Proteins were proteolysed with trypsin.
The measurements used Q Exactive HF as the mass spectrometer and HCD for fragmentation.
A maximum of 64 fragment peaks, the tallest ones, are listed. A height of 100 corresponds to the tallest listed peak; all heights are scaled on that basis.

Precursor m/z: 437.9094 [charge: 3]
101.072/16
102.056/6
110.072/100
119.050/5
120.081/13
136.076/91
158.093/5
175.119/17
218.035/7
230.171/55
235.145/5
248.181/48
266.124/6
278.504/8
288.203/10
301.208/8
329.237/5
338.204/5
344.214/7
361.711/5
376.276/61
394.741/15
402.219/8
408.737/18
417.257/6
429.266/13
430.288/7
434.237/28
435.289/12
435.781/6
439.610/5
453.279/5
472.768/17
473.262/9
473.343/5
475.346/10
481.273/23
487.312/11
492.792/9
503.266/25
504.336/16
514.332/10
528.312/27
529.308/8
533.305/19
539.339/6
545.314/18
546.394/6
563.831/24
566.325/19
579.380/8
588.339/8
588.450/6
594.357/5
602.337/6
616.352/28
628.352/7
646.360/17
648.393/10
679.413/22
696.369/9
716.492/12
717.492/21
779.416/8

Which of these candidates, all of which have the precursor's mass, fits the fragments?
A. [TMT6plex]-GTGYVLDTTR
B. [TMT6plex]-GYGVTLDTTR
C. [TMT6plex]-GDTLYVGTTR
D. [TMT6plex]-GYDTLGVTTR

[TMT6plex]-GDTLYVGTTR, labeled C.

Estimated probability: 0.99
Peaks accounted for: imm Y 136.08 | y(1)-17 158.09 | y(1) 175.12 | tag ion 230.17 | b(2) 402.22 | y(4) 434.24 | b(3) 503.27 | y(5) 533.31 | b(4) 616.35 | y(6) 696.37 | b(5) 779.42